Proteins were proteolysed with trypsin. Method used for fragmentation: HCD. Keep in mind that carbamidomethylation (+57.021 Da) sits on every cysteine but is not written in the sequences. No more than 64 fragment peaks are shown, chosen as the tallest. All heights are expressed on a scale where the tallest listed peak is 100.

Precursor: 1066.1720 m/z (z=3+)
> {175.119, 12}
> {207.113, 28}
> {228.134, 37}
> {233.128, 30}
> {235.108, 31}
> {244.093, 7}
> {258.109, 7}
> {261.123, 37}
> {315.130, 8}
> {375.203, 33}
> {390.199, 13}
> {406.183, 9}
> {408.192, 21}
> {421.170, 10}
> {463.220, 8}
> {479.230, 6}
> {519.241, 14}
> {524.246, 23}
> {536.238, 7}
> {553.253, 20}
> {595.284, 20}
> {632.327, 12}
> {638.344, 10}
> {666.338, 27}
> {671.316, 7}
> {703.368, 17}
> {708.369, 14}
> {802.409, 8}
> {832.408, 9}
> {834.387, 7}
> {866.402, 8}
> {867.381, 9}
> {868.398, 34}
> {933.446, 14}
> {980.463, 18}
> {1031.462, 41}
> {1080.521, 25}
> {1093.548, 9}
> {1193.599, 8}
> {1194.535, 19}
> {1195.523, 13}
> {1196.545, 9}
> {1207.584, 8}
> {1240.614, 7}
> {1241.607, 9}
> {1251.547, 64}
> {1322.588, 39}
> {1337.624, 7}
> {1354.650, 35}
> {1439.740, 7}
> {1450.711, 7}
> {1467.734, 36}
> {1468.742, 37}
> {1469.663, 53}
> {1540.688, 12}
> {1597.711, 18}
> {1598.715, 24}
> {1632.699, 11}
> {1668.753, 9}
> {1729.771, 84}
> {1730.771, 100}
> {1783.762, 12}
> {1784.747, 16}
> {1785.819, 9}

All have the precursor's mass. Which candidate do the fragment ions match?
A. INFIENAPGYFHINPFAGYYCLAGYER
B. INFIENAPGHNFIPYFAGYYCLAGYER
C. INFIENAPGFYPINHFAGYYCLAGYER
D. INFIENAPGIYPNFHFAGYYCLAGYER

INFIENAPGHNFIPYFAGYYCLAGYER, option B. Matched b and y ions per candidate: 13 for A, 18 for B, 13 for C and 13 for D.

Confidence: 99%
Fragment annotation: {"y1": 175.119, "b2": 228.134, "int(PY-CO)": 233.128, "int(EN)": 244.093, "int(PY)": 261.123, "int(ENA)": 315.130, "b3": 375.203, "int(FIE)": 390.199, "int(PGHN)": 406.183, "int(PYF)": 408.192, "int(AGYE)": 421.170, "int(PYFA)": 479.230, "y4": 524.246, "int(PGHNF)": 553.253, "y5": 595.284, "int(PGHNFI)": 666.338, "y6": 708.369, "b7": 802.409, "y7": 868.398, "y8": 1031.462, "b10": 1093.548, "y9": 1194.535, "b11": 1207.584, "y10": 1251.547, "y11": 1322.588, "b12-NH3": 1337.624, "b12": 1354.650, "a13": 1439.740, "b13-NH3": 1450.711, "b13": 1467.734, "b13 isotope": 1468.742, "y12": 1469.663, "y14": 1729.771, "y14 isotope": 1730.771}